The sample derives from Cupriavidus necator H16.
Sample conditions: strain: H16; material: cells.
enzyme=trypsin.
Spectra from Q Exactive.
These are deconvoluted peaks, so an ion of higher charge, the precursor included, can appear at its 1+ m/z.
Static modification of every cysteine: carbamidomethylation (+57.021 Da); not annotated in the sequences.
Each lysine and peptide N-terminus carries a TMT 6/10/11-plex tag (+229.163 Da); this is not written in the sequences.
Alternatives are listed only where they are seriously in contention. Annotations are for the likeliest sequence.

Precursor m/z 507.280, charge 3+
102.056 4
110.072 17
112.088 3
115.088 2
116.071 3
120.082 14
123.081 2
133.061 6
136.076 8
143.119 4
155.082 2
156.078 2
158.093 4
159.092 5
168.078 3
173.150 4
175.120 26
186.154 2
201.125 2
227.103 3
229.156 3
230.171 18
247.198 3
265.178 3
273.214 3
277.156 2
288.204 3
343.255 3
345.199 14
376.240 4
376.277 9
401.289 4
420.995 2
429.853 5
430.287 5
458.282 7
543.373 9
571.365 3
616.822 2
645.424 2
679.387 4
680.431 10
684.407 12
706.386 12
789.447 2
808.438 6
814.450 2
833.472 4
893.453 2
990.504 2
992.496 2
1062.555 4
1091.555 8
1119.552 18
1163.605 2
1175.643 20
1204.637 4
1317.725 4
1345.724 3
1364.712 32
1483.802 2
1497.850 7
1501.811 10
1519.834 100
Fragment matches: y1 +R 175.12, y2 +L 288.20, y3 +I 401.29, y6 +GPE 684.41, y9 +LNE(na) 1062.56, y10 +I 1175.64, b1 +D 345.20, b2 +I 458.28, b3 +L 571.37, b6 +NE(na)G 893.45, b7 +P 990.50, b8 +E 1119.55, b10 +IL 1345.72, y1-NH3 158.09, a2 430.29, a3 543.37, a8 1091.56, a10 1317.73, parent 1519.83, immonium E 102.06, immonium R-NH3 112.09, intact tag 230.17
Best hit: DILNEGPEILR, carrying a sodium ion in place of a proton (+21.982 Da) at an undetermined site (0.90)
Observed mass: 1518.818 Da